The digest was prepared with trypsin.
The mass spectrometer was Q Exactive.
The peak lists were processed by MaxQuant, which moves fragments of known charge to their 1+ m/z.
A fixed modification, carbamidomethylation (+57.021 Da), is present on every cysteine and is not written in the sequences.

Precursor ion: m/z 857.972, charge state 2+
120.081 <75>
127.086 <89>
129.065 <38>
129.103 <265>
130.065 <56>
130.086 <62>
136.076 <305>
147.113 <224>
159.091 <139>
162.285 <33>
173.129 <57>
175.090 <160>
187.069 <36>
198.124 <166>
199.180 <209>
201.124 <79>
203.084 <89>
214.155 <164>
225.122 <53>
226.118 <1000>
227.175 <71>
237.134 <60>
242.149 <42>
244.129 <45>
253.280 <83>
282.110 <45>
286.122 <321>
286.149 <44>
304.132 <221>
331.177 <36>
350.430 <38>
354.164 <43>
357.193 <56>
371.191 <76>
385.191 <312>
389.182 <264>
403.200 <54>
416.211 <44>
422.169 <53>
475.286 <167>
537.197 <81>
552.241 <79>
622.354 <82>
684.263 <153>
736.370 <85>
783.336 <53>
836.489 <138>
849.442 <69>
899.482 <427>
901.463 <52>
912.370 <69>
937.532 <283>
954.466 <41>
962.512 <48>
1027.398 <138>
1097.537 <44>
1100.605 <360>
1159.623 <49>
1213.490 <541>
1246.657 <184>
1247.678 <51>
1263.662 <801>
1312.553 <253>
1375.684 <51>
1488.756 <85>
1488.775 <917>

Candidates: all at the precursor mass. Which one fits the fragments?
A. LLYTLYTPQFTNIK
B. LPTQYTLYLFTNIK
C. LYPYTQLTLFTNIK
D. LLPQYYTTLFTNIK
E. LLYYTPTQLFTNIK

Choice D (LLPQYYTTLFTNIK). Match counts for b and y ions: 5 for A, 3 for B, 4 for C, 9 for D and 5 for E.

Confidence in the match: very strong
Fragment annotation: [(120.08, "immonium F"), (129.10, "y1-H2O+"), (130.09, "y1-NH3+"), (136.08, "immonium Y"), (147.11, "y1+"), (199.18, "a2+"), (227.18, "b2+"), (389.18, "internal PQY"), (475.29, "y4+"), (552.24, "internal PQYY"), (622.35, "y5+"), (736.37, "y12-NH3++"), (836.49, "y7+"), (937.53, "y8+"), (1100.61, "y9+"), (1263.66, "y10+"), (1488.78, "y12+")]